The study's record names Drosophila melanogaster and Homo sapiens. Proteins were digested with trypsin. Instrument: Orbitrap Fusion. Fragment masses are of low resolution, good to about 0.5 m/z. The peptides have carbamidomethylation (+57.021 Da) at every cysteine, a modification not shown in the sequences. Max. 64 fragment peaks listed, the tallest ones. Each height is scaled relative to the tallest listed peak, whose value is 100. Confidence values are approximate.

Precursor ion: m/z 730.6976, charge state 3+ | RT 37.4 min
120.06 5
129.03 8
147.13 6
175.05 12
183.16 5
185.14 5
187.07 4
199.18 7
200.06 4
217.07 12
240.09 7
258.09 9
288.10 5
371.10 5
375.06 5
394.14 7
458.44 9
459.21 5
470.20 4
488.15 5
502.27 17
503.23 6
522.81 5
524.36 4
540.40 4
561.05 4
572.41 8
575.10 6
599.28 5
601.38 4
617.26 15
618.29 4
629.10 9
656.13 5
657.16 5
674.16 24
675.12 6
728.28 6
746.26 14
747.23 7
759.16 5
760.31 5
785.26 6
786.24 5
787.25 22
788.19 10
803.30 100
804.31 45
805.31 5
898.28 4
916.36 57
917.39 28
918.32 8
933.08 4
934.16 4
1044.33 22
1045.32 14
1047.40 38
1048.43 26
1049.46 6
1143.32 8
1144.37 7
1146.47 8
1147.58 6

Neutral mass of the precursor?
The expression (m/z − 1.00728) × 3 evaluates to 2189.071 Da.

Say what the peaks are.
175.05 → y1 +R
288.10 → y2 +L
502.27 → y4 +TL
617.26 → y5 +D
746.26 → y6 +E
803.30 → y7 +G
916.36 → y8 +I
1047.40 → y9 +M
524.36 → y9(2+)
1146.47 → y10 +V
575.10 → b5
674.16 → b6 +V
787.25 → b7 +I
1044.33 → b9 +EQ
522.81 → b9(2+)
1143.32 → b10 +V
599.28 → y5-H2O
728.28 → y6-H2O
785.26 → y7-H2O
656.13 → b6-H2O
898.28 → b8-H2O
458.44 → y8(2+) or b8(2+)
503.23 → y4 isotope
618.29 → y5 isotope
675.12 → b6 isotope
747.23 → y6 isotope
788.19 → b7 isotope
804.31 → y7 isotope
917.39 → y8 isotope
1045.32 → b9 isotope
1048.43 → y9 isotope
1144.37 → b10 isotope
1147.58 → y10 isotope

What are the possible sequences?
#1 LGECDVIEQVMIGEDTLLR, probability 99%

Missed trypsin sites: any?
None.

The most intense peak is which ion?
The peak at m/z 803.30 belongs to y7, i.e. the last 7 residues (GEDTLLR), charge 1+.

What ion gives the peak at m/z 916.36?
What appears at m/z 916.36 is y8, namely the last 8 residues (IGEDTLLR), charge 1+.

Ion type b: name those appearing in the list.
b5, b6, b7, b9 and b10.